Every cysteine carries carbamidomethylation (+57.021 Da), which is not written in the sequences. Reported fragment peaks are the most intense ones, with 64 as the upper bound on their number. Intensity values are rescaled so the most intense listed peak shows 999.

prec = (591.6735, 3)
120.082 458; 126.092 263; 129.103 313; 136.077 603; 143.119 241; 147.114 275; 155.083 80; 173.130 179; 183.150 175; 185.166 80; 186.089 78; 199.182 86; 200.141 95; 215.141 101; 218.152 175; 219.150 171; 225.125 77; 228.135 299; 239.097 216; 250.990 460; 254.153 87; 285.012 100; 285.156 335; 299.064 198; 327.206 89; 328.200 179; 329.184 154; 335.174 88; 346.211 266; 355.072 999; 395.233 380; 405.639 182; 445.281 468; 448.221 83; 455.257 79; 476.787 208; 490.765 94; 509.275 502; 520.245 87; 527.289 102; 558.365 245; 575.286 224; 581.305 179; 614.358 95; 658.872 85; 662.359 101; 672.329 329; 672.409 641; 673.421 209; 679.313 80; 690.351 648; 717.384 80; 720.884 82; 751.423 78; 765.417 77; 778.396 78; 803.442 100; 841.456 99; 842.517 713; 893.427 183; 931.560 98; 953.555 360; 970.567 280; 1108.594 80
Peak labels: y(1) +K = 147.114 | y(2) +A = 218.152 | y(3) +Q = 346.211 | y(4) +V = 445.281 | y(5) +L = 558.365 | y(6) +N = 672.409 | y(8) +GI = 842.517 | y(9) +Q = 970.567 | b(4) = 527.289 | b(5) +Y = 690.351 | b(6) +I = 803.442 | y(1)-18 = 129.103 | y(2)-18 = 200.141 | y(3)-18 = 328.200 | y(3)-17 = 329.184 | y(9)-17 = 953.555 | b(3)-18 = 395.233 | b(4)-18 = 509.275 | a(5) = 662.359 | int. QG = 186.089 | int. IN = 228.135 | int. GIN = 285.156 | int. NLV = 327.206 | imm. Y = 136.077
Possible identities:
1. (ac)-EIKNYIQGINLVQAK, 99%
Modified residues: acetylation on the N-terminus | Molecular formula: C80H133N21O24 | Theoretical neutral mass: 1771.9832 Da | Share of listed intensity explained: 52% | Protein match: Large ribosomal subunit protein bL12m (MRPL12, P52815) | Residues: 148-162 | Organism: Homo sapiens | Observed mass: 1771.999 Da

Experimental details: The biological material was derived from Homo sapiens. Protease: trypsin. Fragmentation was carried out by HCD.